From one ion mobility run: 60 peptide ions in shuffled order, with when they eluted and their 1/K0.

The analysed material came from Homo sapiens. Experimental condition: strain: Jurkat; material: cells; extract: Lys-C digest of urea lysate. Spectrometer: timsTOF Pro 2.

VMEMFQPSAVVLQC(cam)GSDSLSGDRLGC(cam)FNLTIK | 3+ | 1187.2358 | 46.5 min | 1.157
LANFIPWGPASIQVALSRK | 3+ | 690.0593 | 45.3 min | 0.925
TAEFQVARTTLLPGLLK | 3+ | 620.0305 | 40.3 min | 0.870
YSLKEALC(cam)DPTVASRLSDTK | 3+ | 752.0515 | 32.6 min | 0.975
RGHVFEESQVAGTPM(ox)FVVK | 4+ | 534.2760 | 29.1 min | 0.816
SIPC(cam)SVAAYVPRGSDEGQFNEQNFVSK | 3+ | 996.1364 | 35.8 min | 0.999
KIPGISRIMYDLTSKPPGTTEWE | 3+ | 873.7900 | 41.1 min | 0.918
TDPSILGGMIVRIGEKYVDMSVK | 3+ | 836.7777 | 49.2 min | 1.041
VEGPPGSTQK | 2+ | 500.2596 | 14.7 min | 0.771
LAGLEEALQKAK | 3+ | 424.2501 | 29.7 min | 0.735
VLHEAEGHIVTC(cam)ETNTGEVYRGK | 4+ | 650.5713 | 22.2 min | 0.877
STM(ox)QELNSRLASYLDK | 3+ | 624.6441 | 32.6 min | 0.839
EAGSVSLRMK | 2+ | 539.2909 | 20.8 min | 0.840
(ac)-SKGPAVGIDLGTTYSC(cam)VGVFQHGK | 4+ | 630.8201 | 37.5 min | 0.888
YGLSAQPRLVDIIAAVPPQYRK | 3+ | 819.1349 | 39.6 min | 1.030
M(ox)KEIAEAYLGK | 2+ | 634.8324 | 24.4 min | 0.935
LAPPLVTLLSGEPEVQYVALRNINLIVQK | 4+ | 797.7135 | 56.2 min | 0.954
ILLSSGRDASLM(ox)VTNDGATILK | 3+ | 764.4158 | 35.0 min | 1.014
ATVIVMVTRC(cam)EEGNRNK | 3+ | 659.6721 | 25.6 min | 0.848
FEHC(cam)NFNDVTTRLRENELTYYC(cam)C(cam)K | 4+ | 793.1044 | 33.0 min | 0.952
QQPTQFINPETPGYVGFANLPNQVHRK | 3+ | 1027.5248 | 35.9 min | 1.140
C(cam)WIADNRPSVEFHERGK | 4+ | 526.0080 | 25.6 min | 0.804
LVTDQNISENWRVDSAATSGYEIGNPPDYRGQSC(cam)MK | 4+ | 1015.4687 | 34.2 min | 1.142
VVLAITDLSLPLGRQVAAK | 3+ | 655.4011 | 43.0 min | 0.908
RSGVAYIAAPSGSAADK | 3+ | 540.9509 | 22.7 min | 0.856
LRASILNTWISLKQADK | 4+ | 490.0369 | 36.8 min | 0.783
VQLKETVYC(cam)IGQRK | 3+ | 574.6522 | 24.8 min | 0.825
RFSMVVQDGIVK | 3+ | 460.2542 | 30.2 min | 0.748
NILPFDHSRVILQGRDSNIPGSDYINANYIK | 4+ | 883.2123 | 37.9 min | 0.978
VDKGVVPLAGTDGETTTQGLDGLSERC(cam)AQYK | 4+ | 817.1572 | 32.0 min | 0.999
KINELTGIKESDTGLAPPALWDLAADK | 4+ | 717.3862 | 40.9 min | 0.958
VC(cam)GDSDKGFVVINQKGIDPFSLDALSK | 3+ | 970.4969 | 40.8 min | 1.010
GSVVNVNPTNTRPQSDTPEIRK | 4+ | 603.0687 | 23.4 min | 0.797
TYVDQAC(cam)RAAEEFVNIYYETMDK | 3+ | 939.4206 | 52.3 min | 0.966
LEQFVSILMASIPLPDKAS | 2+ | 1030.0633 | 55.9 min | 1.173
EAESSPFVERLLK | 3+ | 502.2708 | 35.0 min | 0.788
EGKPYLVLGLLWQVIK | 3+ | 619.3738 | 54.2 min | 0.889
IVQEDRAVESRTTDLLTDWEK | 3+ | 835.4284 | 35.0 min | 0.972
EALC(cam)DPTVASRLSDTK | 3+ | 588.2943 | 26.9 min | 0.850
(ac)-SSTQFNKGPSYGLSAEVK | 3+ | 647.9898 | 30.3 min | 0.918
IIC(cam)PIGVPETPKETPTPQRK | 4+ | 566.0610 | 27.5 min | 0.839
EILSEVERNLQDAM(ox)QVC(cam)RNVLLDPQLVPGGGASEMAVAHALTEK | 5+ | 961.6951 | 51.6 min | 1.086
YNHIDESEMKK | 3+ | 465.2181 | 16.3 min | 0.720
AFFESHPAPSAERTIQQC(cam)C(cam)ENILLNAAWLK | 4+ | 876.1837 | 43.4 min | 1.042
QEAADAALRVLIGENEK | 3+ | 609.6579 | 37.2 min | 0.904
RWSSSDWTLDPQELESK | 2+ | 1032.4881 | 36.4 min | 1.135
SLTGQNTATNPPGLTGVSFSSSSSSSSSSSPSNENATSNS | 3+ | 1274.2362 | 34.3 min | 1.182
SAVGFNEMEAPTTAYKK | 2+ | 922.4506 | 28.2 min | 1.112
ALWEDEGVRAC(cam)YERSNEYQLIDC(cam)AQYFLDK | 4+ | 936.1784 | 43.5 min | 0.915
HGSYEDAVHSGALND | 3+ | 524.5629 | 22.4 min | 0.791
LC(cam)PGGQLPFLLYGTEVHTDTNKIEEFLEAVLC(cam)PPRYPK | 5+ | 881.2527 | 56.7 min | 1.045
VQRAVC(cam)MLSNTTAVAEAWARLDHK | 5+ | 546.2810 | 38.7 min | 0.810
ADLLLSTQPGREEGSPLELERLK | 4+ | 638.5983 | 35.7 min | 0.888
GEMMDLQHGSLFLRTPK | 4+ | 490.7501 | 34.0 min | 0.774
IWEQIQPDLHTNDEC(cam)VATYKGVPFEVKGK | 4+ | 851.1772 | 34.6 min | 0.990
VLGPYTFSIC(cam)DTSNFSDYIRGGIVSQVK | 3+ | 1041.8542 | 45.9 min | 1.062
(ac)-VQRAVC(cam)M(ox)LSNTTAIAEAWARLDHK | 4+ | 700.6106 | 32.7 min | 0.940
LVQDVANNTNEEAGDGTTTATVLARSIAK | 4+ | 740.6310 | 34.0 min | 0.948
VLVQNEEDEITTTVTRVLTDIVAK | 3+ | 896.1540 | 56.5 min | 1.075
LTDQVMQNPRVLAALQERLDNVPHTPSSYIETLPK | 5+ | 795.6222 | 41.6 min | 0.933